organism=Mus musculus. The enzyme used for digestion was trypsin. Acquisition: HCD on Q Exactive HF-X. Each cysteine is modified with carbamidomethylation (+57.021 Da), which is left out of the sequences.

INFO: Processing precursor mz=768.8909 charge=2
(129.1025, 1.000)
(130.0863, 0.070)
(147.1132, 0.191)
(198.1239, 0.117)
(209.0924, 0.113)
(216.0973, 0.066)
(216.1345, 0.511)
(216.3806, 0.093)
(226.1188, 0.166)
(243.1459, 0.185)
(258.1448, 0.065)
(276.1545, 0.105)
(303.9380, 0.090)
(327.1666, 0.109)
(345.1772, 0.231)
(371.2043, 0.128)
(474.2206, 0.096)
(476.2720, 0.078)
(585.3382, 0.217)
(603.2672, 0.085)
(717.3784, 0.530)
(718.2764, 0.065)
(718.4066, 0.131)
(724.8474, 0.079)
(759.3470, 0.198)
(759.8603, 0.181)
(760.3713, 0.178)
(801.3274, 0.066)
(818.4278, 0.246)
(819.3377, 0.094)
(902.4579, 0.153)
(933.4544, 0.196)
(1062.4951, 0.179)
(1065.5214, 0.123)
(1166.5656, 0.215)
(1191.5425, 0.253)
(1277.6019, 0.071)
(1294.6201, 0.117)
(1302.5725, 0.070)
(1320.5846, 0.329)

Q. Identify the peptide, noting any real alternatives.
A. NKQTYSTEPNNLK
Certainty: high, 99%

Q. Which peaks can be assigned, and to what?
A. 129.1025 is y1-H2O, 130.0863 is y1-NH3, 147.1132 is y1, 226.1188 is b2-NH3, 243.1459 is b2, 371.2043 is b3, 585.3382 is y5, 760.3713 is precursor-NH3++, 902.4579 is y8, 1065.5214 is y9, 1166.5656 is y10, 1277.6019 is y11-NH3, 1294.6201 is y11

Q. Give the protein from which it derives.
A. Large ribosomal subunit protein eL28 (Rpl28, P41105), residues 21 to 33.